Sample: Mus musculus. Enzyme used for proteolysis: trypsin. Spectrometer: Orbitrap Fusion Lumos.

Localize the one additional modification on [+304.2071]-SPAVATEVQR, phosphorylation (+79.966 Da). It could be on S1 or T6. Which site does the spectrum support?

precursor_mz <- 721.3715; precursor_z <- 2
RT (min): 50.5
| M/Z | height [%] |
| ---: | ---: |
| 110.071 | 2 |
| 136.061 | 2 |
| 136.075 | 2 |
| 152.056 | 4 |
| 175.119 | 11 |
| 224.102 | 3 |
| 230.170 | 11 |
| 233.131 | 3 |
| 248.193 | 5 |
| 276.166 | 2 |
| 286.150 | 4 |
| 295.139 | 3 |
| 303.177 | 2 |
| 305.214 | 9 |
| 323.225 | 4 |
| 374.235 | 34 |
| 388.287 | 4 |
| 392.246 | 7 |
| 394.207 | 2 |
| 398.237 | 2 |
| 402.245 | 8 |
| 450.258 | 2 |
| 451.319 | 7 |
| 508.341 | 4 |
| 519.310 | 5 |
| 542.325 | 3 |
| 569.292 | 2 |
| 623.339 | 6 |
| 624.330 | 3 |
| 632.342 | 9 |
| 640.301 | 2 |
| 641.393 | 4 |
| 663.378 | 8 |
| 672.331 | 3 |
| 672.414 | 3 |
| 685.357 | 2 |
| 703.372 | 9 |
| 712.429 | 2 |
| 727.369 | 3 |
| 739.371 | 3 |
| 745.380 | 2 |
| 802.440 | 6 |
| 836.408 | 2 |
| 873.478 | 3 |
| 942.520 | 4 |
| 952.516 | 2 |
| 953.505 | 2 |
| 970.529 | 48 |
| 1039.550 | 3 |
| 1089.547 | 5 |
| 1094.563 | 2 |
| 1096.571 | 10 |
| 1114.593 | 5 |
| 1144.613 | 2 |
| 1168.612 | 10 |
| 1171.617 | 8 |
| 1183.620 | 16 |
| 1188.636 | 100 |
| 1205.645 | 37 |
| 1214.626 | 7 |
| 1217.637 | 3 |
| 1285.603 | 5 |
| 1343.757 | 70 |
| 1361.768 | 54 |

The site that agrees with y6 at 703.372, y7 at 802.440 and y9 at 970.529 is S1 and not T6. The site is S1: [+304.2071]-S[+79.9663]PAVATEVQR.

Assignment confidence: high
Peak identities: y1 175.119, y2-NH3 286.150, y2 303.177, whole tag 305.214, y3 402.245, b3-H3PO4 542.325, internal-PAVATE 569.292, b3 640.301, b4-H3PO4 641.393, y6-H2O 685.357, y6 703.372, b5-H3PO4 712.429, b4 739.371, y7 802.440, y8 873.478, b7-H3PO4 942.520, y9-H2O 952.516, y9-NH3 953.505, y9 970.529